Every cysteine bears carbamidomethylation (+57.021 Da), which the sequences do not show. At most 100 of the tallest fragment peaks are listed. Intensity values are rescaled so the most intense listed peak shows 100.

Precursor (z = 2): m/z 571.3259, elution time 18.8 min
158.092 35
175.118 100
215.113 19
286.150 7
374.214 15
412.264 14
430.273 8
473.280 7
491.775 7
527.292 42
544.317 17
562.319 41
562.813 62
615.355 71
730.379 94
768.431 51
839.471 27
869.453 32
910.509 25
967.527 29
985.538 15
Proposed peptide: AALRDAAVAAGR
Assignment confidence: 0.99
Mods: none
Molecular formula: C47H84N18O15
Monoisotopic mass: 1140.6364 Da
Precursor mass error: +0.8 ppm
Matched intensity: 97%
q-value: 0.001
Matched peaks: 175.118 is y1, 374.214 is y4, 473.280 is y5, 544.317 is y6, 615.355 is y7, 730.379 is y8, 412.264 is b4, 527.292 is b5, 768.431 is b8, 839.471 is b9, 910.509 is b10, 967.527 is b11, 158.092 is y1-NH3, 215.113 is y2-NH3, 286.150 is y3-NH3, 869.453 is y9-NH3, 491.775 is y10-NH3(2+), 562.319 is precursor-H2O(2+), 562.813 is precursor-NH3(2+)

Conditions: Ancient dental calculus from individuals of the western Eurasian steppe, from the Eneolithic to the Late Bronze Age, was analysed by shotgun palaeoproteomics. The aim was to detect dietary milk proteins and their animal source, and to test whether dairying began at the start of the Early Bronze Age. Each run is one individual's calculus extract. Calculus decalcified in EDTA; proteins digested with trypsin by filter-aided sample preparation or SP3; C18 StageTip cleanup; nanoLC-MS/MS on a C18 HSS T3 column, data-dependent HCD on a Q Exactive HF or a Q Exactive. Conditions of this sample: organism: Homo sapiens; material: dental calculus (ancient). The digest was prepared with trypsin. The mass spectrometer used for acquisition was Q Exactive HF.